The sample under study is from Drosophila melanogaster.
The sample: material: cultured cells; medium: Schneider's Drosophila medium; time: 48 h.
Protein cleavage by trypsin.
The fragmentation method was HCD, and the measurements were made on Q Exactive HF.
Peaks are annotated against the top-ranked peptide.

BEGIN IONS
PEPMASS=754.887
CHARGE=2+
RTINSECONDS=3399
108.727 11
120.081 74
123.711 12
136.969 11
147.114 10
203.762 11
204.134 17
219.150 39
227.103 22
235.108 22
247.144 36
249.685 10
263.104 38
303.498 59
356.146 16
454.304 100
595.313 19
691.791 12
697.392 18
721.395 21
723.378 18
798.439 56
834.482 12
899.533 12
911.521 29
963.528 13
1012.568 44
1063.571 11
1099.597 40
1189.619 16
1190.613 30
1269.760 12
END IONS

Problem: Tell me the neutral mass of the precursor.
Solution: It is 1507.759 Da, since (m/z − 1.00728) × 2 gives that value.

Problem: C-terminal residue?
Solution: Lysine, i.e. K.

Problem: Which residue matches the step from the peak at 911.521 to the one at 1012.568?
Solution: The difference is 101.047, which corresponds to threonine (T), residue mass 101.048.

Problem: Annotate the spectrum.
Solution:
147.114: y1+ +K
454.304: y4+ +PPL
697.392: y6+ +NE
798.439: y7+ +T
911.521: y8+ +I
1012.568: y9+ +T
1099.597: y10+ +S
263.104: b2+ +FD
235.108: a2+
227.103: int. EP
120.081: imm F

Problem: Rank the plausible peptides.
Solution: FDFSTITNEPPLK
Assignment confidence: high, 99%
Close rivals: none found
Probably co-isolated: VFAPEEISAM[+15.9949]VLGK, 2+, precursor 753.90. Ions: y2+ 204.134, b2+ 247.144, y7+ 721.395, y8+ 834.482, y9+ 963.528, y11+ 1189.619